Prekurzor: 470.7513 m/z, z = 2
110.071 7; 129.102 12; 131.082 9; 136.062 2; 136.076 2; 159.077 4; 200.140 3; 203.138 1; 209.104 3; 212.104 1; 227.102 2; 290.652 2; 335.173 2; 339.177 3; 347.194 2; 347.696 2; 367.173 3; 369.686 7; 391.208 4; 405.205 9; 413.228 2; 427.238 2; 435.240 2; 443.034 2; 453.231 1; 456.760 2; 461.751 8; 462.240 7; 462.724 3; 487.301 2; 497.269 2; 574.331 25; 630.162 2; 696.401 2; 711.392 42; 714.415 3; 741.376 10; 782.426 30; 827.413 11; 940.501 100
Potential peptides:
1) SAAHSRQAL: 99%
Modifications: none
Calculated mass: 939.4886 Da
Explained intensity: 79%
Cleavages seen: 7 of 8
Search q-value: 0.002
Neutral mass: 939.488 Da
Stretches of unproven order: R6-Q7
Peaks accounted for:
110.071: imm H
131.082: a2
159.077: b2
203.138: y2
209.104: int AH
212.104: b3-H2O
339.177: a4
347.194: y6-H2O++
367.173: b4
369.686: b7++
405.205: b8++
427.238: y8++
461.751: parent-H2O++
462.240: parent-NH3++
487.301: y4
574.331: y5
711.392: y6
782.426: y7
940.501: parent

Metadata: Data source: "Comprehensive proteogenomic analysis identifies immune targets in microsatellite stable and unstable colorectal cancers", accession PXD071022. The sample was obtained from Homo sapiens. Peptides analyzed as is, no protease digest. Spectra from Orbitrap Ascend.